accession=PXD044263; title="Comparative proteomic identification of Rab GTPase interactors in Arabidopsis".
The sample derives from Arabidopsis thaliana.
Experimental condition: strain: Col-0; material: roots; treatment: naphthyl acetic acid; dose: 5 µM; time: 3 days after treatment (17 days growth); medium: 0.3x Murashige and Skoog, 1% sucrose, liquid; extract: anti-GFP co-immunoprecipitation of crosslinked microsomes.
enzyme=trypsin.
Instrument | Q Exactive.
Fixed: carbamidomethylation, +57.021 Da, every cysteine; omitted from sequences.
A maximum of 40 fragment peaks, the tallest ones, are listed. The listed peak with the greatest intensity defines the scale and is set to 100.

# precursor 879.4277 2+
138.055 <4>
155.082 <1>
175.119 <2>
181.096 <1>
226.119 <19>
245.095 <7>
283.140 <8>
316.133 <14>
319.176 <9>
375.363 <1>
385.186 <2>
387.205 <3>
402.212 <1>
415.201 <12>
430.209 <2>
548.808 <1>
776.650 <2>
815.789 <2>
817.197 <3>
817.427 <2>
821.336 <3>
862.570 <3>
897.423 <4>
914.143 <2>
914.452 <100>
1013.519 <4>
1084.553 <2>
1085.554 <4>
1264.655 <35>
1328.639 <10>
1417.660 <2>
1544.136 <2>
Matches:
- FGPQPM(ox)AVPPAQQMSR, probability 0.90
PTMs: oxidation on M6; Molecular formula: C76H120N22O22S2; Theoretical neutral mass: 1756.8389 Da; Precursor error: +1.1 ppm; Precursor neutral mass: 1756.841 Da; Order not shown by the fragments: F1-Q4, P5-M6, P9-S15
Identified fragments: 175.119 -> y1 +R | 914.452 -> y8 | 1013.519 -> y9 +V | 1084.553 -> y10 +A | 1328.639 -> y12 +PM(ox) | 430.209 -> b4 | 897.423 -> y8-NH3 | 402.212 -> a4 | 155.082 -> int GP | 226.119 -> int PQ | 245.095 -> int PM(ox) | 283.140 -> int GPQ | 316.133 -> int PM(ox)A | 415.201 -> int PM(ox)AV